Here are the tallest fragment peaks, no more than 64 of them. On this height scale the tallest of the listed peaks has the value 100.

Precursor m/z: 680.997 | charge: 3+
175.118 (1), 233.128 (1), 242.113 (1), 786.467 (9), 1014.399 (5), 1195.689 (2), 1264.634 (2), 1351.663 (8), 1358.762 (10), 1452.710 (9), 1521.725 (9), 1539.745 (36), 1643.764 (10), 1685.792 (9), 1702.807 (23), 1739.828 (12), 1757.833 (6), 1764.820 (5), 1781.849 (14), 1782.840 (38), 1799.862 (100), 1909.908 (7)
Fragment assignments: 175.118: y1; 786.467: y6; 1264.634: y10; 1351.663: y11; 1452.710: y12; 1539.745: y13; 1702.807: y14; 1799.862: y15; 242.113: b2; 1521.725: y13-H2O; 1685.792: y14-NH3; 1781.849: y15-H2O; 1782.840: y15-NH3; 1909.908: y16-H2O
Rank 1: (ac)-AQPYSTSYEADEGLRRR (prob. 99%)
Mods: acetylation on the N-terminus | Matched intensity: 84% | Cleavages seen: 8 of 16 | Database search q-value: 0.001 | Protein match: Uncharacterized protein (LOC112278521, A0A2K1IAY7) | Taxon: Physcomitrium patens | Measured neutral mass: 2039.969 Da | Order not fixed by the main ion series: A1-Q2, Y8-D11, E12-R16

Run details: The sample was prepared from Physcomitrium patens. Peptides were generated by digestion with trypsin. For these measurements the instrument was LTQ Orbitrap Velos.